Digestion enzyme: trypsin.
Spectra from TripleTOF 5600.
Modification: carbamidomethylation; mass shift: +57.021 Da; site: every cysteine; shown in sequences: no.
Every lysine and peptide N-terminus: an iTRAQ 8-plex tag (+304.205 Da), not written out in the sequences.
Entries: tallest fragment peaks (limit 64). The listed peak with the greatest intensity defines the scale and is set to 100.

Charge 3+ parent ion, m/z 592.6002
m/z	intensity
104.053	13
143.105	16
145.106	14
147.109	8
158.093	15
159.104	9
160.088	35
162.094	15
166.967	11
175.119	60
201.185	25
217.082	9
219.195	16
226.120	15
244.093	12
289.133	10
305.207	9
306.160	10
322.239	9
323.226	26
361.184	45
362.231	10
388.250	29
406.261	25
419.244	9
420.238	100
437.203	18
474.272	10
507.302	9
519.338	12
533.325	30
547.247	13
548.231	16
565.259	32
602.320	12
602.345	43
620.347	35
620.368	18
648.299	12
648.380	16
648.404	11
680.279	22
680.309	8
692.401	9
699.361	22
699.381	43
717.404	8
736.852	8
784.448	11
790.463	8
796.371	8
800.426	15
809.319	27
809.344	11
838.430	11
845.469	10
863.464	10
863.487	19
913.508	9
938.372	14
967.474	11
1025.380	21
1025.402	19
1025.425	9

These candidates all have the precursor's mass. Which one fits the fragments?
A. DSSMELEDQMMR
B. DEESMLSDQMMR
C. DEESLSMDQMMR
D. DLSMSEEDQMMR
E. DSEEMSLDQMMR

Choice D, DLSMSEEDQMMR. Matched b and y ions: 8 for A, 6 for B, 6 for C, 12 for D and 6 for E.

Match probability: 99%
What each peak is:
175.119  y1
306.160  y2
437.203  y3
565.259  y4
680.279  y5
809.319  y6
938.372  y7
1025.402  y8
420.238  b1
533.325  b2
838.430  b5
967.474  b6
158.093  y1-17
289.133  y2-17
547.247  y4-18
548.231  y4-17
602.345  b3-18
217.082  internal SE
244.093  internal DQ
104.053  Imm-M